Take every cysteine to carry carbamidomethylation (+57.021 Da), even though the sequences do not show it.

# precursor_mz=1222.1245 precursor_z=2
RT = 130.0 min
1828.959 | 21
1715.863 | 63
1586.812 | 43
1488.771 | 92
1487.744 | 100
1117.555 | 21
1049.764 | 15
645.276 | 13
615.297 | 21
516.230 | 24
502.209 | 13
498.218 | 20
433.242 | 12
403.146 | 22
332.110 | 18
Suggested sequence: VSEDALIEVGAEISAEHFLTGQK
Est. probability: 90%
Mods: none | Molecular formula: C107H171N27O38 | Share of listed intensity explained: 67% | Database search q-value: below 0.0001 | Protein match: Large ribosomal subunit protein uL3 (rplC, Q5LLU6) | Position in protein: 85-107 | Order taken from the database: V1-A5, G10-I13, S14-L19, T20-K23
Peak labels: y4 = 433.242; y10 = 1117.555; y14 = 1487.744; y15 +V = 1586.812; y16 +E = 1715.863; y17 +I = 1828.959; b5 = 502.209; b6 +L = 615.297; SED internal = 332.110; SEDA internal = 403.146

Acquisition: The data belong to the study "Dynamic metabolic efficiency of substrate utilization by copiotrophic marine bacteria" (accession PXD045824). The study covers Alteromonas macleodii and Ruegeria pomeroyi DSS-3. Sample details: strain: DSS-3; material: cells; medium: acetate. Digest: trypsin. Note that the instrument was Orbitrap Fusion.